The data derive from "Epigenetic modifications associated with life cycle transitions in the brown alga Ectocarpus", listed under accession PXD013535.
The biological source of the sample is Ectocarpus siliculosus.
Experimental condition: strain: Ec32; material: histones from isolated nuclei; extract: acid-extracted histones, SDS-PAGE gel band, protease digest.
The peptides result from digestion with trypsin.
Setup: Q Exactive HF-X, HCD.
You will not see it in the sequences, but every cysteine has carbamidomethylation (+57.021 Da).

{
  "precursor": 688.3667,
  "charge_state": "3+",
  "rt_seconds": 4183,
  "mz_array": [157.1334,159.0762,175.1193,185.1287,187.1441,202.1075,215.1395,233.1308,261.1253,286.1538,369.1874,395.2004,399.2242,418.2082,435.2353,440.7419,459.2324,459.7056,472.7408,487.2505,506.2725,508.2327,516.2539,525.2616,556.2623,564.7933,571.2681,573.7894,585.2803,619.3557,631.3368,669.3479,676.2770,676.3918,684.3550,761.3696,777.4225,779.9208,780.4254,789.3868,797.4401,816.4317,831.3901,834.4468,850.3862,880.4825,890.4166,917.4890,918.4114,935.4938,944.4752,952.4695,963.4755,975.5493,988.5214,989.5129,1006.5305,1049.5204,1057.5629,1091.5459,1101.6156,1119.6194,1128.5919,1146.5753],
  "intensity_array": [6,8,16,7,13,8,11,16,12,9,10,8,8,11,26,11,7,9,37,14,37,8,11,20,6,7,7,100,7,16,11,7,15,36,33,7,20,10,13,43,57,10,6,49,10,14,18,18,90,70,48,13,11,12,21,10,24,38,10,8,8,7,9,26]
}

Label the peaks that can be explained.
m/z 175.1193: y1
m/z 435.2353: y3
m/z 506.2725: y4
m/z 619.3557: y5
m/z 777.4225: y7
m/z 834.4468: y8
m/z 935.4938: y9
m/z 1006.5305: y10
m/z 1119.6194: y11
m/z 571.2681: b5
m/z 684.3550: b6
m/z 797.4401: b7
m/z 399.2242: b7++
m/z 944.4752: b8
m/z 472.7408: b8++
m/z 1057.5629: b9
m/z 1128.5919: b10
m/z 418.2082: y3-NH3
m/z 816.4317: y8-H2O
m/z 917.4890: y9-H2O
m/z 988.5214: y10-H2O
m/z 989.5129: y10-NH3
m/z 880.4825: b8-CH4SO
m/z 157.1334: int IA-CO
m/z 159.0762: int TG
m/z 185.1287: int IA
m/z 233.1308: int IM(ox)-CO
m/z 261.1253: int IM(ox)
m/z 556.2623: int PETDL
m/z 669.3479: int PETDLI

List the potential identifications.
KPETDLIM(ox)IATGTGIAPYR - 0.99

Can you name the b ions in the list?
b5, b6, b7, b8, b9 and b10.

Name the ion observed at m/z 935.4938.
m/z 935.4938 represents y9, namely the last 9 residues (TGTGIAPYR), charge 1+.

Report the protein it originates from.
ferredoxin--NADP(+) reductase (Esi_0112_0005, D8LCX8), residues 231 to 249.

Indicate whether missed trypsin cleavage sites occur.
There are none.